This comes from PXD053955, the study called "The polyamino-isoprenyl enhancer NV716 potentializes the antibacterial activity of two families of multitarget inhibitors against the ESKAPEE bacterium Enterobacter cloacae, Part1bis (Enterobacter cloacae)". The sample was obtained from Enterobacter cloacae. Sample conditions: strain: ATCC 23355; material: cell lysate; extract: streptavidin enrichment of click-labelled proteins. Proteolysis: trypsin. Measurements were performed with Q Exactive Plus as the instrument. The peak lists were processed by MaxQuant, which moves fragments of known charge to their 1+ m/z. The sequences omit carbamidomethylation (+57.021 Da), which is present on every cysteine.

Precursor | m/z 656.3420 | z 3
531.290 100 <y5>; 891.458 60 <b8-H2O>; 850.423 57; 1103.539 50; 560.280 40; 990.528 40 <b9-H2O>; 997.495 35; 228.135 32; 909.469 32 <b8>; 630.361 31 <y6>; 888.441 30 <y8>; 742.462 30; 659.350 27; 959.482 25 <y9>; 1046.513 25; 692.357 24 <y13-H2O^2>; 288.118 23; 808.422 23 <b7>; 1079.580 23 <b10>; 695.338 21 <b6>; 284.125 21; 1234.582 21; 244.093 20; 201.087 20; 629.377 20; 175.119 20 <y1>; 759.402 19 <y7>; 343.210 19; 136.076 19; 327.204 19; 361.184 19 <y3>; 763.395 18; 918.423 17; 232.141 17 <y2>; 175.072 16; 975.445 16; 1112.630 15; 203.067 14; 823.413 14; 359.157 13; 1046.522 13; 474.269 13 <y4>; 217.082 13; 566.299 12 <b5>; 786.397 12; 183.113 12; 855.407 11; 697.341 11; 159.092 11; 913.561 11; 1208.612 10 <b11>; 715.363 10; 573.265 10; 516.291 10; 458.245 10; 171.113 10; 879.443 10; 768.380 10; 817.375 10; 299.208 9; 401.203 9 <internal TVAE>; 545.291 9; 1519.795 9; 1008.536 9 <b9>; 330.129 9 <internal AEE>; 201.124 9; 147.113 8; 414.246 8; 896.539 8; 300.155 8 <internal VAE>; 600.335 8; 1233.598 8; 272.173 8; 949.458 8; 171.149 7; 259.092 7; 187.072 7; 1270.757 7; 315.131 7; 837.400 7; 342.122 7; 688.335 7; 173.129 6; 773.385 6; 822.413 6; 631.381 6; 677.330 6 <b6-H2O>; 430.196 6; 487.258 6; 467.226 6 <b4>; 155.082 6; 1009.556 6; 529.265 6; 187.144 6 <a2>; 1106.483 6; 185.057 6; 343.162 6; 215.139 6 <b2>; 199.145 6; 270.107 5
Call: TIDHVEITVAEEVGIEGR (confidence 99%)
Formula: C84H139N23O31; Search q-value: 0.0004; Precursor neutral mass: 1966.004 Da; Order taken from the database: T1-I2, D3-H4